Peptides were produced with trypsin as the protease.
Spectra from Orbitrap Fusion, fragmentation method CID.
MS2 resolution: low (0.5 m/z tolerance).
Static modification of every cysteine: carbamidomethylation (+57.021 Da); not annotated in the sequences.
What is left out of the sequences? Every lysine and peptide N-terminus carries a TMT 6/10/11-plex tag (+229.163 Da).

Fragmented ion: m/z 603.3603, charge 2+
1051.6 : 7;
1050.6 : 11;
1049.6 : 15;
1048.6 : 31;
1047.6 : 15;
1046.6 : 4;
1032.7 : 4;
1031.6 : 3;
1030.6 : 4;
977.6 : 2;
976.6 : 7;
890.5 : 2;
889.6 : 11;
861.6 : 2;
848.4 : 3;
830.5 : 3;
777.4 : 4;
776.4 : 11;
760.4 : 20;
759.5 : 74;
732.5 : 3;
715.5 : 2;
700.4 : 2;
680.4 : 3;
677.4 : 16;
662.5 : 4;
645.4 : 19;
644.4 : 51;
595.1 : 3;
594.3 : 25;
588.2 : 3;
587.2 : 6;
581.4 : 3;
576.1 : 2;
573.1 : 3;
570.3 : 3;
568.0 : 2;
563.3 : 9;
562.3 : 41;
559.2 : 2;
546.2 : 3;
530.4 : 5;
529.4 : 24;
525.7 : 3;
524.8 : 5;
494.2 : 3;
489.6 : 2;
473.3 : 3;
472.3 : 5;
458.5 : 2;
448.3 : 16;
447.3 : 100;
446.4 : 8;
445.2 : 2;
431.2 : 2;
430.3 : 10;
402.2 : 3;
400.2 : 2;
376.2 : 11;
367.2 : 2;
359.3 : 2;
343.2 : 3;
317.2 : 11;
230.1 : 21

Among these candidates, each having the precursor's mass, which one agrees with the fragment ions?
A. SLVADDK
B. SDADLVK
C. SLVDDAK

Option C. Ion types: b and y; matched: 10 for A, 6 for B and 13 for C.

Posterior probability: 0.99
Fragment assignments: y1+ at 376.2, y2+ at 447.3, y3+ at 562.3, y4+ at 677.4, y5+ at 776.4, y6+ at 889.6, b1+ at 317.2, b2+ at 430.3, b3+ at 529.4, b4+ at 644.4, b5+ at 759.5, b6+ at 830.5, y1-NH3+ at 359.3, a2+ at 402.2, precursor-H2O++ at 594.3, b2+ 13C at 431.2, y2+ 13C at 448.3, b3+ 13C at 530.4, y3+ 13C at 563.3, b4+ 13C at 645.4, b5+ 13C at 760.4, y5+ 13C at 777.4, y6+ 13C at 890.5